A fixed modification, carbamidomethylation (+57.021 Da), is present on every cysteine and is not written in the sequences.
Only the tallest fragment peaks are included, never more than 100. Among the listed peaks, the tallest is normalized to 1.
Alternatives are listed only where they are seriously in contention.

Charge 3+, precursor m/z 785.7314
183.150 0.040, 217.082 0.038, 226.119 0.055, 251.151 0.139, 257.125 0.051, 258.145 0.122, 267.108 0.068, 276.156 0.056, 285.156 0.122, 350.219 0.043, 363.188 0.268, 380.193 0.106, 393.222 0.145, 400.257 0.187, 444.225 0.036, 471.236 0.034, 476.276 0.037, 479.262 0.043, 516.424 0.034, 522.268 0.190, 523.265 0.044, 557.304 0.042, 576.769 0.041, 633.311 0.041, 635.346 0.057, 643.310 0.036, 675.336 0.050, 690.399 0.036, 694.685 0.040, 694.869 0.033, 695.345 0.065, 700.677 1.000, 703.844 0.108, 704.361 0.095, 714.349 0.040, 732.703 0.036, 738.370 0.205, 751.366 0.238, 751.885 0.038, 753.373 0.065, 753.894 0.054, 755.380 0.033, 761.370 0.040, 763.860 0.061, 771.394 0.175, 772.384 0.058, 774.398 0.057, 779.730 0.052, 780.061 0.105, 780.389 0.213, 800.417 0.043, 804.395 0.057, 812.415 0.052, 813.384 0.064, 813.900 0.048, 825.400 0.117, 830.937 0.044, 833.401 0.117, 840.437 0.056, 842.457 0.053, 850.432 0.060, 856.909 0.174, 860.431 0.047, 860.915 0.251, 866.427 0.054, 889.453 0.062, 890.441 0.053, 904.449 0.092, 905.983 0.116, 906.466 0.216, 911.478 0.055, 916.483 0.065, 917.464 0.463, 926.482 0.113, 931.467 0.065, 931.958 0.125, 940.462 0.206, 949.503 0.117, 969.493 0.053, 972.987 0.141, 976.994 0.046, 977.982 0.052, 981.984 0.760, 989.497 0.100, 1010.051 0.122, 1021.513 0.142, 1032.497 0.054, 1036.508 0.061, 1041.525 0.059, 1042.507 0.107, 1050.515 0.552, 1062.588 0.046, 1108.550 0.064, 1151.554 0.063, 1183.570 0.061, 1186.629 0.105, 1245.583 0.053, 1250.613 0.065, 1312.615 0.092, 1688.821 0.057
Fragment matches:
m/z 700.68: y(17)(3+)
m/z 981.98: y(16)(2+)
m/z 1050.52: y(17)(2+)
m/z 917.46: y(15)(2+)
m/z 363.19: y(3)
m/z 860.92: y(14)(2+)
m/z 780.39: p-NH3(3+) iso1
m/z 940.46: b(15)(2+)
m/z 738.37: y(18)(3+)
m/z 522.27: b(4)
m/z 393.22: b(3)
m/z 972.99: y(16)-H2O(2+)
m/z 251.15: IH internal
m/z 931.96: b(15)-NH3(2+)
m/z 258.15: y(2)-H2O
m/z 825.40: y(13)(2+)
m/z 833.40: b(13)(2+)
m/z 949.50: y(8)
m/z 703.84: b(11)(2+)
m/z 380.19: IHE internal
m/z 780.06: p-NH3(3+)
m/z 267.11: HE internal
m/z 931.47: b(8)-H2O
m/z 1250.61: y(10)
m/z 753.37: b(12)(2+)
m/z 850.43: y(7)
m/z 635.35: b(5)
m/z 276.16: y(2)
m/z 779.73: p-H2O(3+)
m/z 217.08: SE internal
m/z 476.28: y(4)
m/z 690.40: y(6)
Plausible peptides:
- (+43.01)-VIHELANERWDVCLTLSEK - 99%
Mods: carbamylation on the N-terminus
Elemental formula: C102H163N29O33S
Theoretical neutral mass: 2354.1689 Da
Bond coverage: 13 of 18
Protein's organism: Homo sapiens
Stretches of unproven order: N7-R9, W10-D11, L14-T15, E18-K19

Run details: This sample is of Homo sapiens origin. Peptides were produced with trypsin as the protease. Dissociation method: HCD.